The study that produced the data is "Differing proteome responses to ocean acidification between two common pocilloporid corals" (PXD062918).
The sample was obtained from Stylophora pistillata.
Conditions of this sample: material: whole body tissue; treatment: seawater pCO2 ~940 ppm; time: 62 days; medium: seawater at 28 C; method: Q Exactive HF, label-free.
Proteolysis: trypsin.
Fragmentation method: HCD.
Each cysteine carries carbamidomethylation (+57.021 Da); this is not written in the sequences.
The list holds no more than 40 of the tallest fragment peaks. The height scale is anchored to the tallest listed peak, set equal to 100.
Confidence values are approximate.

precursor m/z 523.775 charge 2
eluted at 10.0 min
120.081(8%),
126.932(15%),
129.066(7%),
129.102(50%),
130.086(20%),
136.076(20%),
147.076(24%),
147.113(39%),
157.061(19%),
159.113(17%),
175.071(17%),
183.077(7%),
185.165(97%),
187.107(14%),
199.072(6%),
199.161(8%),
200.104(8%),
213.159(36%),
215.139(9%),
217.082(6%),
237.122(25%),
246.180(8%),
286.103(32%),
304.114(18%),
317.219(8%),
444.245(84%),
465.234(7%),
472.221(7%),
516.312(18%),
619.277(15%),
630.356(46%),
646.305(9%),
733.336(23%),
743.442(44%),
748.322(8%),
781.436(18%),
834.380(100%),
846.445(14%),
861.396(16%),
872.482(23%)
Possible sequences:
  SSELNAQAVK [90%]
Mods: none
Intensity explained: 39%
Cleavages seen: 7 of 9
Species: Stylophora pistillata
Neutral mass: 1045.535 Da
Ions assigned:
120.081(8%) <unknown>,
126.932(15%) <unknown>,
129.066(7%) <unknown>,
129.102(50%) <y1-H2O>,
130.086(20%) <y1-NH3>,
136.076(20%) <unknown>,
147.076(24%) <a2>,
147.113(39%) <y1>,
157.061(19%) <b2-H2O>,
159.113(17%) <unknown>,
175.071(17%) <b2>,
183.077(7%) <unknown>,
185.165(97%) <unknown>,
187.107(14%) <unknown>,
199.072(6%) <unknown>,
199.161(8%) <unknown>,
200.104(8%) <unknown>,
213.159(36%) <unknown>,
215.139(9%) <unknown>,
217.082(6%) <unknown>,
237.122(25%) <unknown>,
246.180(8%) <y2>,
286.103(32%) <b3-H2O>,
304.114(18%) <b3>,
317.219(8%) <y3>,
444.245(84%) <unknown>,
465.234(7%) <unknown>,
472.221(7%) <unknown>,
516.312(18%) <y5>,
619.277(15%) <unknown>,
630.356(46%) <y6>,
646.305(9%) <unknown>,
733.336(23%) <unknown>,
743.442(44%) <y7>,
748.322(8%) <unknown>,
781.436(18%) <unknown>,
834.380(100%) <unknown>,
846.445(14%) <unknown>,
861.396(16%) <unknown>,
872.482(23%) <y8>
Probable second peptide in the scan: VLTSSDPAEK, 2+, precursor 523.77. Ions: b2 213.159, y4 444.245, y6 646.305, y7 733.336, y8 834.380